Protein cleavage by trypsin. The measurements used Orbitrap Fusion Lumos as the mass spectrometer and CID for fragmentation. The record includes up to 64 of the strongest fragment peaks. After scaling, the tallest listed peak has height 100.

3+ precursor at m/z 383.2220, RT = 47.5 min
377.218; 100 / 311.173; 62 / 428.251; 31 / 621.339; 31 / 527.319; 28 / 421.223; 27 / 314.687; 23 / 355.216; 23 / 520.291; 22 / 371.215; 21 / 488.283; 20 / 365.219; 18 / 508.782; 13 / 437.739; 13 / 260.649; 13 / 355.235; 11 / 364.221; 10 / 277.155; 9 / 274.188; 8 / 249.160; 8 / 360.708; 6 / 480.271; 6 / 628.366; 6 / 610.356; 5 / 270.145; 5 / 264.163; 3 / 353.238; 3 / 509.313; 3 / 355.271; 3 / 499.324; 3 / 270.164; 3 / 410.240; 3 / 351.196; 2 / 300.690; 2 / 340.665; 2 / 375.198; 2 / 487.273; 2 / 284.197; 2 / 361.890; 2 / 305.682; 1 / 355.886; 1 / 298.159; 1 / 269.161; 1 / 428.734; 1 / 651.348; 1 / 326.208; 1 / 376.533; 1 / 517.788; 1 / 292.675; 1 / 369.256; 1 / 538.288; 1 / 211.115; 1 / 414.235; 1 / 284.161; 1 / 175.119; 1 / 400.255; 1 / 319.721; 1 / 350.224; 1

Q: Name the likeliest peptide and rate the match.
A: IGSGLVTVM[+15.9949]VR (0.99)

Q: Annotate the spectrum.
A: y1 175.119, y2 274.188, y3 421.223, y3^2 211.115, y4 520.291, y4^2 260.649, y5 621.339, y5^2 311.173, y6^2 360.708, y10^2 517.788, b5 428.251, b6 527.319, b7 628.366, y9-H2O^2 480.271, y10-H2O^2 508.782, b5-H2O 410.240, b6-H2O 509.313, b7-H2O 610.356, a5 400.255, a6 499.324, p-CH4SO^3 361.890, p-H2O^3 377.218

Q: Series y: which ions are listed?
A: y1, y2, y3, y4, y5, y6 and y10.

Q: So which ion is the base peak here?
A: m/z 377.218, ion p-H2O^3, the whole peptide after loss of water.

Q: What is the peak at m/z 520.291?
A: That peak, m/z 520.291, is y4: the last 4 residues (VMVR), charge 1+.

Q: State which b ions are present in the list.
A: b5, b6 and b7.